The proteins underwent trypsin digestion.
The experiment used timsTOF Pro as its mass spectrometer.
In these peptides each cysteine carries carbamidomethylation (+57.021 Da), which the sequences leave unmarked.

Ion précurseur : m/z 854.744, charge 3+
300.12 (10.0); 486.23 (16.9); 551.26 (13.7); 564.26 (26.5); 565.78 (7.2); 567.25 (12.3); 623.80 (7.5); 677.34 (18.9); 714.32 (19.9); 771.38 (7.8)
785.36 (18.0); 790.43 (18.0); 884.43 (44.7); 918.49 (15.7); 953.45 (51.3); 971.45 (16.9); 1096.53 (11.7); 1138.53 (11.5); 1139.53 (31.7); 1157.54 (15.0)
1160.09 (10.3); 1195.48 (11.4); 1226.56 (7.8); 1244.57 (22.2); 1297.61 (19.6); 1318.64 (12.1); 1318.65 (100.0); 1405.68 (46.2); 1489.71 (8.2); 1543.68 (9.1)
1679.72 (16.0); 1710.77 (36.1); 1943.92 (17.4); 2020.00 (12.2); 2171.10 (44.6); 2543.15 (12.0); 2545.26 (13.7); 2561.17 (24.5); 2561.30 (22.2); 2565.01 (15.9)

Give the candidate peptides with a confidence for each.
- AHDGGIYAVSWSPDSTQLISASGDK | 0.90
- AHDGGIYAVSWSPDSTQLLSASGDK | 0.10

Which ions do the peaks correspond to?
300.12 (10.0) ?; 486.23 (16.9) b_10^2+; 551.26 (13.7) b_6; 564.26 (26.5) y_6; 565.78 (7.2) ?; 567.25 (12.3) ?; 623.80 (7.5) ?; 677.34 (18.9) y_7; 714.32 (19.9) b_7; 771.38 (7.8) ?
785.36 (18.0) b_8; 790.43 (18.0) y_8; 884.43 (44.7) b_9; 918.49 (15.7) y_9; 953.45 (51.3) b_10-H2O; 971.45 (16.9) b_10; 1096.53 (11.7) ?; 1138.53 (11.5) ?; 1139.53 (31.7) b_11-H2O; 1157.54 (15.0) b_11
1160.09 (10.3) ?; 1195.48 (11.4) ?; 1226.56 (7.8) b_12-H2O; 1244.57 (22.2) b_12; 1297.61 (19.6) ?; 1318.64 (12.1) ?; 1318.65 (100.0) y_13; 1405.68 (46.2) y_14; 1489.71 (8.2) ?; 1543.68 (9.1) b_15
1679.72 (16.0) ?; 1710.77 (36.1) ?; 1943.92 (17.4) ?; 2020.00 (12.2) ?; 2171.10 (44.6) ?; 2543.15 (12.0) ?; 2545.26 (13.7) ?; 2561.17 (24.5) ?; 2561.30 (22.2) ?; 2565.01 (15.9) ?

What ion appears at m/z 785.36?
For m/z 785.36, the assignment is b_8: the first 8 residues (AHDGGIYA), charge 1+.

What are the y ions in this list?
y6, y7, y8, y9, y13 and y14.